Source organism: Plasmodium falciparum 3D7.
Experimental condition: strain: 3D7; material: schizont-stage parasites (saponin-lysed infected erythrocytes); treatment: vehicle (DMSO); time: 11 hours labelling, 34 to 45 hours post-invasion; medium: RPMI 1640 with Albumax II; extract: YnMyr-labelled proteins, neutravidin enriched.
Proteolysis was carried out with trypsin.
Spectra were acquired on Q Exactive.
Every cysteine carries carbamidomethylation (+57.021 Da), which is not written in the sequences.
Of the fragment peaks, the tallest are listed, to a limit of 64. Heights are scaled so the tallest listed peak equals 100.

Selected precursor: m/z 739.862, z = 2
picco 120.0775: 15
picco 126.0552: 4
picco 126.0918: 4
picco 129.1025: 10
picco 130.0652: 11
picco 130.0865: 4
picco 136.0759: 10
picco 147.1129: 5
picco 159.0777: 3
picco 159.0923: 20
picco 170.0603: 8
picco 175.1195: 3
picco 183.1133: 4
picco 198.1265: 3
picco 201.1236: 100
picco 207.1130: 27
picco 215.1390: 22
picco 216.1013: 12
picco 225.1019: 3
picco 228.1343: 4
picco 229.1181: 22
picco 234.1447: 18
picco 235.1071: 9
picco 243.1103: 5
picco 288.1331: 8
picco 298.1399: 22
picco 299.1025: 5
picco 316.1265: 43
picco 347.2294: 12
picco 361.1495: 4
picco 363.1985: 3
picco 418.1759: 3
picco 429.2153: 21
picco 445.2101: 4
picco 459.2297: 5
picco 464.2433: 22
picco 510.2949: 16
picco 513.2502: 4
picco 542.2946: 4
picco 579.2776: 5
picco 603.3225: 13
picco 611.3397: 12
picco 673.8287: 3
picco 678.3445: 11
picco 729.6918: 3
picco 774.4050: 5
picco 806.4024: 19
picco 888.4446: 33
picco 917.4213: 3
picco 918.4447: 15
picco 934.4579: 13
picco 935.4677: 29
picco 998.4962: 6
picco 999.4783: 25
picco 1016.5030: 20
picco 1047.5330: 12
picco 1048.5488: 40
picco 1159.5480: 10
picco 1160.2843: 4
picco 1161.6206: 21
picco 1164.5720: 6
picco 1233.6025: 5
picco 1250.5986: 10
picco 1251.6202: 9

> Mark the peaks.
147.1129 (y1); 234.1447 (y2); 347.2294 (y3); 510.2949 (y4); 611.3397 (y5); 774.4050 (y6); 888.4446 (y7); 1016.5030 (y8); 1250.5986 (y10); 229.1181 (b2); 129.1025 (y1-H2O); 130.0865 (y1-NH3); 998.4962 (y8-H2O); 999.4783 (y8-NH3); 673.8287 (y11-NH3++); 298.1399 (b3-H2O); 445.2101 (b4-H2O); 201.1236 (a2); 136.0759 (imm Y)

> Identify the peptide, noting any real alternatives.
DISFQNYTYLSK (confidence 0.99)
Probably co-isolated: WELLQQVDTSTR, charge 2, m/z 738.37; its peaks: 175.1195 (y1); 316.1265 (b2); 363.1985 (y3); 429.2153 (b3); 464.2433 (y4); 542.2946 (b4); 678.3445 (y6); 806.4024 (y7); 934.4579 (y8)